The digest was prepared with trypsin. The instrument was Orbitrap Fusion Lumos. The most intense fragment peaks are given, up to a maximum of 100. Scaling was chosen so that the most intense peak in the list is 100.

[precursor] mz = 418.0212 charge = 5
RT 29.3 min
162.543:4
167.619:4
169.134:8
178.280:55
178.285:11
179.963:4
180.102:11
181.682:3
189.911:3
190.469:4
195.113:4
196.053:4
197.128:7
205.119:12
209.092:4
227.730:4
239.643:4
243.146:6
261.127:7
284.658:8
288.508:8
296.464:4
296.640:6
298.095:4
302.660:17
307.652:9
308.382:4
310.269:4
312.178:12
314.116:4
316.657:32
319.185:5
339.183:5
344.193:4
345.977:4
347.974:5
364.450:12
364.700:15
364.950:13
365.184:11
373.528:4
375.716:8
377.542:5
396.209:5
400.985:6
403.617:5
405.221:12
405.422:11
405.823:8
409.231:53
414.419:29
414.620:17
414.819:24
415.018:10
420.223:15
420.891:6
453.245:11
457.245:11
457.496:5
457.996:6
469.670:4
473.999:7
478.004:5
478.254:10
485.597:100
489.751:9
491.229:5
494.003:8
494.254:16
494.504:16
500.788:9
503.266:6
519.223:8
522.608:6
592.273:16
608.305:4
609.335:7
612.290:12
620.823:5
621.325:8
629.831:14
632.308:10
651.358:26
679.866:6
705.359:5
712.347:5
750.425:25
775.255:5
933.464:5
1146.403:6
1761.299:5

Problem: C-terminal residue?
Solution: Arginine, R.

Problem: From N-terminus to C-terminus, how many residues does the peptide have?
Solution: The peptide has 17 residues.

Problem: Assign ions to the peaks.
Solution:
  485.597 y12+++
  409.231 y3
  316.657 b5++
  414.419 p-H2O^5
  651.358 y5
  750.425 y6
  414.819 p-NH3^5 isotope
  414.620 p-NH3^5
  592.273 PVEEH internal
  420.223 y10+++
  629.831 y10++
  405.221 p-CH4SO^5
  612.290 b10++
  312.178 y2
  205.119 y3++
  405.422 p-CH4SO^5 isotope
  453.245 y11+++
  365.184 b6++
  415.018 p-NH3^5 2nd isotope
  632.308 b5
  307.652 b5-H2O++
  500.788 y8++
  288.508 y7+++
  375.716 y6++
  519.223 M[Oxidation]NKE internal
  261.127 b2
  197.128 b2-CH4SO
  503.266 b4
  243.146 NK internal
  705.359 PVEEHI internal
  620.823 y10-H2O++

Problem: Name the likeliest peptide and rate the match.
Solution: {"LM[Oxidation]NKEPVEEHIVELPHR": "confident, 99%"}

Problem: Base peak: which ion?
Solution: m/z 485.597 = y12+++; the last 12 residues (PVEEHIVELPHR), charge 3+.

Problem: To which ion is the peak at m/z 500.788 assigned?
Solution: You are looking at y8++ at m/z 500.788, which corresponds to the last 8 residues (HIVELPHR), charge 2+.

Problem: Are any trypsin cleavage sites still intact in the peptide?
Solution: Yes, 1: after K4.

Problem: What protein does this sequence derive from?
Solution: Catabolite control protein A (ccpA, P25144), residues 309 to 325.